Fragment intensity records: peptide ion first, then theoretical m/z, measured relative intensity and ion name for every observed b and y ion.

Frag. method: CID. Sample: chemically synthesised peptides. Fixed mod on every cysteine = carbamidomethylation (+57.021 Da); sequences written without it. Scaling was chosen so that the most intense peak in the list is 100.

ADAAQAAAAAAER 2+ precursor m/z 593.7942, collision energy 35
175.119 : 3 (y1)
187.071 : 2 (b2)
258.108 : 13 (b3)
304.162 : 17 (y2)
329.146 : 35 (b4)
330.177 : 7 (y7²⁺)
365.696 : 2 (y8²⁺)
375.199 : 51 (y3)
429.725 : 5 (y9²⁺)
446.236 : 73 (y4)
457.204 : 33 (b5)
465.244 : 10 (y10²⁺)
500.762 : 15 (y11²⁺)
517.273 : 77 (y5)
528.241 : 56 (b6)
558.276 : 10 (y12²⁺)
588.310 : 37 (y6)
599.278 : 2 (b7)
659.347 : 100 (y7)
670.315 : 52 (b8)
730.384 : 92 (y8)
741.353 : 50 (b9)
812.390 : 36 (b10)
858.443 : 58 (y9)
883.427 : 17 (b11)
929.480 : 10 (y10)
1000.517 : 3 (y11)
1012.469 : 9 (b12)

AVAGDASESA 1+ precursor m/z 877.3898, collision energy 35
306.130 : 2 (y3)
393.162 : 2 (y4)
414.198 : 15 (b5)
464.199 : 8 (y5)
485.235 : 36 (b6)
572.267 : 25 (b7)
579.226 : 4 (y6)
636.247 : 32 (y7)
701.310 : 100 (b8)
707.284 : 66 (y8)
788.342 : 94 (b9)
806.353 : 8 (y9)

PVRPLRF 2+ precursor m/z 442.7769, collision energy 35
166.086 : 13 (y1)
197.128 : 9 (b2)
322.187 : 3 (y2)
344.716 : 8 (y5²⁺)
353.230 : 24 (b3)
360.237 : 100 (b6²⁺)
394.250 : 9 (y6²⁺)
435.271 : 19 (y3)
532.324 : 57 (y4)
563.366 : 13 (b5)
688.425 : 1 (y5)
719.468 : 11 (b6)

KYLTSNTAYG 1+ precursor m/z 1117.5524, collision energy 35
405.250 : 1 (b3)
506.297 : 4 (b4)
593.329 : 5 (b5)
612.262 : 1 (y6)
707.372 : 8 (b6)
713.310 : 3 (y7)
808.420 : 18 (b7)
826.394 : 7 (y8)
879.457 : 62 (b8)
989.457 : 7 (y9)
1042.520 : 100 (b9)

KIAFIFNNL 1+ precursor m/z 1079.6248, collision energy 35
313.223 : 1 (b3)
360.188 : 6 (y3)
460.292 : 18 (b4)
507.256 : 14 (y4)
573.376 : 100 (b5)
620.340 : 16 (y5)
720.444 : 92 (b6)
767.409 : 21 (y6)
834.487 : 60 (b7)
838.446 : 12 (y7)
948.530 : 87 (b8)
951.530 : 11 (y8)

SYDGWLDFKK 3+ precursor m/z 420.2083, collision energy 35
211.642 : 1 (y3²⁺)
251.103 : 7 (b2)
366.130 : 2 (b3)
447.248 : 12 (y7²⁺)
504.761 : 100 (y8²⁺)
537.303 : 2 (y4)
586.293 : 5 (y9²⁺)

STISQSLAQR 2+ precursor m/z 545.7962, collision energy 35
175.119 : 10 (y1)
189.087 : 3 (b2)
302.171 : 4 (b3)
303.178 : 12 (y2)
351.698 : 3 (y6²⁺)
374.215 : 32 (y3)
389.203 : 18 (b4)
395.214 : 5 (y7²⁺)
451.756 : 100 (y8²⁺)
487.299 : 26 (y4)
502.280 : 14 (y9²⁺)
517.262 : 29 (b5)
574.331 : 64 (y5)
604.294 : 5 (b6)
702.389 : 52 (y6)
717.378 : 5 (b7)
788.415 : 7 (b8)
789.421 : 51 (y7)
902.505 : 11 (y8)
916.473 : 7 (b9)

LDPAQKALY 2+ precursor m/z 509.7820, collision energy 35
182.081 : 7 (y1)
229.118 : 7 (b2)
295.165 : 2 (y2)
395.727 : 100 (y7²⁺)
397.208 : 3 (b4)
419.245 : 9 (b8²⁺)
453.240 : 2 (y8²⁺)
494.297 : 1 (y4)
622.356 : 2 (y5)
724.399 : 3 (b7)
790.446 : 16 (y7)
837.483 : 13 (b8)

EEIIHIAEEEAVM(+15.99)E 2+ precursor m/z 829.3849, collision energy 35
259.092 : 7 (b2)
295.096 : 36 (y2)
372.177 : 3 (b3)
394.164 : 13 (y3)
403.724 : 2 (b7²⁺)
465.201 : 13 (y4)
468.245 : 3 (b8²⁺)
485.261 : 6 (b4)
532.767 : 2 (b9²⁺)
587.258 : 8 (y10²⁺)
594.244 : 12 (y5)
597.288 : 3 (b10²⁺)
622.320 : 7 (b5)
632.806 : 9 (b11²⁺)
643.800 : 7 (y11²⁺)
682.341 : 38 (b12²⁺)
700.342 : 15 (y12²⁺)
723.287 : 19 (y6)
735.404 : 16 (b6)
755.858 : 100 (b13²⁺)
764.864 : 10 (y13²⁺)
806.441 : 22 (b7)
852.329 : 8 (y7)
923.366 : 8 (y8)
935.483 : 19 (b8)
1036.450 : 5 (y9)
1064.526 : 21 (b9)
1173.509 : 4 (y10)
1193.568 : 25 (b10)
1264.606 : 23 (b11)
1286.593 : 2 (y11)
1363.674 : 68 (b12)
1399.677 : 2 (y12)
1510.709 : 2 (b13)

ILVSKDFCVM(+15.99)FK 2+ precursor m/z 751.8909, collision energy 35
227.175 : 9 (b2)
294.181 : 24 (y2)
326.244 : 5 (b3)
413.276 : 12 (b4)
424.196 : 1 (y6²⁺)
441.217 : 23 (y3)
481.709 : 3 (y7²⁺)
482.252 : 2 (b8²⁺)
540.285 : 7 (y4)
541.371 : 5 (b5)
545.757 : 7 (y8²⁺)
589.273 : 34 (y9²⁺)
605.304 : 17 (b10²⁺)
638.807 : 100 (y10²⁺)
656.398 : 17 (b6)
678.838 : 7 (b11²⁺)
695.349 : 24 (y11²⁺)
700.316 : 16 (y5)
803.466 : 7 (b7)
847.384 : 33 (y6)
962.411 : 71 (y7)
963.497 : 32 (b8)
1062.565 : 11 (b9)
1090.506 : 18 (y8)
1177.538 : 44 (y9)
1209.601 : 9 (b10)
1276.606 : 20 (y10)
1356.669 : 6 (b11)

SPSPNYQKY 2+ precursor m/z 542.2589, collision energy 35
182.081 : 11 (y1)
185.092 : 22 (b2)
272.124 : 15 (b3)
310.176 : 30 (y2)
358.174 : 4 (y5²⁺)
369.177 : 2 (b4)
406.701 : 27 (y6²⁺)
438.235 : 11 (y3)
450.217 : 95 (y7²⁺)
451.722 : 7 (b8²⁺)
483.220 : 9 (b5)
498.743 : 42 (y8²⁺)
601.298 : 25 (y4)
646.283 : 15 (b6)
715.341 : 13 (y5)
774.342 : 36 (b7)
812.394 : 100 (y6)
899.426 : 45 (y7)
902.437 : 23 (b8)

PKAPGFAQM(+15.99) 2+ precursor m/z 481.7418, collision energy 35
166.053 : 27 (y1)
226.155 : 46 (b2)
294.112 : 9 (y2)
297.192 : 56 (b3)
335.190 : 1 (b7²⁺)
365.149 : 32 (y3)
394.245 : 3 (b4)
399.219 : 18 (b8²⁺)
433.215 : 2 (y8²⁺)
451.266 : 4 (b5)
512.217 : 5 (y4)
569.239 : 7 (y5)
598.335 : 50 (b6)
666.292 : 100 (y6)
669.372 : 21 (b7)
737.329 : 52 (y7)
797.430 : 43 (b8)
865.424 : 8 (y8)